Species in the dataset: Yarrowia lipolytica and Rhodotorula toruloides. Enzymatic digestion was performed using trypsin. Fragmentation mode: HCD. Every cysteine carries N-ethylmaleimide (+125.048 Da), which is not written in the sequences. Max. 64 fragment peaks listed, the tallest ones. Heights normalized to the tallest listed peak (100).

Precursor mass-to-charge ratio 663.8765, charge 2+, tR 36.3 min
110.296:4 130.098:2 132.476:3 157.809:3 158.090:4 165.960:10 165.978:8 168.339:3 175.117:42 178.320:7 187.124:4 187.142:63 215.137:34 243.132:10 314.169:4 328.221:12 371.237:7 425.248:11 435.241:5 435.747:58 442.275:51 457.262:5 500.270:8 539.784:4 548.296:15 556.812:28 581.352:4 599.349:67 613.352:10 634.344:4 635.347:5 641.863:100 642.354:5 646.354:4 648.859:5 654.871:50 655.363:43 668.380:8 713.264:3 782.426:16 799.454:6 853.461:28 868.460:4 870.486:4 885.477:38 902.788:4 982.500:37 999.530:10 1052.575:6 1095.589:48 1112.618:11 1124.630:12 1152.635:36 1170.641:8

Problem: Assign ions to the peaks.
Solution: y1 +R at 175.12, y4 +PGL at 442.28, y7 +NSR at 799.45, y8 +A at 870.49, y8++ at 435.75, y9 +E at 999.53, y9++ at 500.27, y10 +L at 1112.62, y10++ at 556.81, y11++ +I at 613.35, b2 +TI at 215.14, b3 +L at 328.22, b4 +E at 457.26, b8 at 885.48, b11 +PGL at 1152.64, y1-NH3 at 158.09, y4-NH3 at 425.25, y5-NH3 at 581.35, y6-NH3 at 668.38, y7-NH3 at 782.43, y8-NH3 at 853.46, y9-NH3 at 982.50, y10-NH3 at 1095.59, y10-NH3++ at 548.30, b8-NH3 at 868.46, a2 at 187.14, parent-H2O++ at 654.87, parent-NH3++ at 655.36, int. LE at 243.13, int. LEA at 314.17

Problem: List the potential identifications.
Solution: TILEANSRPGLR
Chance of being right: 99%